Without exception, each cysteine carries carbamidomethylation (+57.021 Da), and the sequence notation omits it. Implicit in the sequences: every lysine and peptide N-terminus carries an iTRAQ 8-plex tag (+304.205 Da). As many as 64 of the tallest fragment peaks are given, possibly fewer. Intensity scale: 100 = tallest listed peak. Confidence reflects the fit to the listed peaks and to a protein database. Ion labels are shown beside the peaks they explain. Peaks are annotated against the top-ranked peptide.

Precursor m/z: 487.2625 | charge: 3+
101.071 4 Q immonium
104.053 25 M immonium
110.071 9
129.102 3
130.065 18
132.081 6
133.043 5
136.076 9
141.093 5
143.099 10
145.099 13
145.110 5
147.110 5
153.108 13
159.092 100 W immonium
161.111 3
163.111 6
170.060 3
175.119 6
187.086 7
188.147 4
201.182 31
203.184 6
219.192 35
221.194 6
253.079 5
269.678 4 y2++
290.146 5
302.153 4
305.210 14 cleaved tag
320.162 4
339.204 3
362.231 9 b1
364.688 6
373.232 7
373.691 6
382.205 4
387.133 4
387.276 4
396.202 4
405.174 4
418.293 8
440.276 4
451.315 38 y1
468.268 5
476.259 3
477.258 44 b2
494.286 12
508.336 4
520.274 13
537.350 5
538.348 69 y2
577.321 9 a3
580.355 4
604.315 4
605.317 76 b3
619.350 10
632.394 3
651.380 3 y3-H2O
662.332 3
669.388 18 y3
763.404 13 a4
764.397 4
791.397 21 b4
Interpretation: GDQWMSK
Estimated confidence: confident, 99%
Modified residues: only the fixed ones | Precursor mass error: -6.4 ppm | Share of listed intensity explained: 56% | Bond coverage: 6 of 6 | Source protein: Neurexin-4 (C7M84_022468, A0A423U6L7) | Species: Penaeus vannamei

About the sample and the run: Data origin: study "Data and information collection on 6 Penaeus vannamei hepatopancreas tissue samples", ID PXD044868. The biological source of the sample is Penaeus vannamei. The proteins were cleaved with trypsin. The peptides were measured on Q Exactive HF.